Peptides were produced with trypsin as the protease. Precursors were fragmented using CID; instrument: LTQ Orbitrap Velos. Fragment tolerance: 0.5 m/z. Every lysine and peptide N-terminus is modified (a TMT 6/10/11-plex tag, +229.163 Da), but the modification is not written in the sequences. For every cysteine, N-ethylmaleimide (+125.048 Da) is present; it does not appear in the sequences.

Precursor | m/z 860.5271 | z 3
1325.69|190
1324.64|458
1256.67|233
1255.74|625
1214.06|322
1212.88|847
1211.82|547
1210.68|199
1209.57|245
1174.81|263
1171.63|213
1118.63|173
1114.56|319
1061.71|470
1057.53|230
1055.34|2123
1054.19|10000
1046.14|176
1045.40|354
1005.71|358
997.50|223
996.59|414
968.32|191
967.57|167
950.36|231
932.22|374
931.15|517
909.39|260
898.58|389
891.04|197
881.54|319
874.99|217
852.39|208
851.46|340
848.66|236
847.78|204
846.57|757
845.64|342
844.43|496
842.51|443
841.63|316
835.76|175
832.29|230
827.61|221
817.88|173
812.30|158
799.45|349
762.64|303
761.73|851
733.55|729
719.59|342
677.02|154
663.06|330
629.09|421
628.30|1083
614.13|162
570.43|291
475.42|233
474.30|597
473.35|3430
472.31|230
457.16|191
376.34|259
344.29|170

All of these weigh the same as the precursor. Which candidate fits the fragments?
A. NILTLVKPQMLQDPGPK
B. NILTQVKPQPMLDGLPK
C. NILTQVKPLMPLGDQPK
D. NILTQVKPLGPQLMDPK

D; NILTQVKPLGPQLMDPK.

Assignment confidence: 0.99
Peak labels: 376.34 (y(1)); 473.35 (y(2)); 474.30 (y(2) iso1); 628.30 (b(7)++); 663.06 (y(10)++); 733.55 (b(9)++); 761.73 (b(10)++); 799.45 (b(5)); 841.63 (y(11)++); 881.54 (b(6)-NH3); 898.58 (b(6)); 931.15 (b(13)++); 1005.71 (y(14)++); 1054.19 (b(15)++); 1057.53 (y(7)); 1114.56 (y(8)); 1255.74 (b(7)); 1256.67 (b(7) iso1); 1324.64 (y(10)); 1325.69 (y(10) iso1)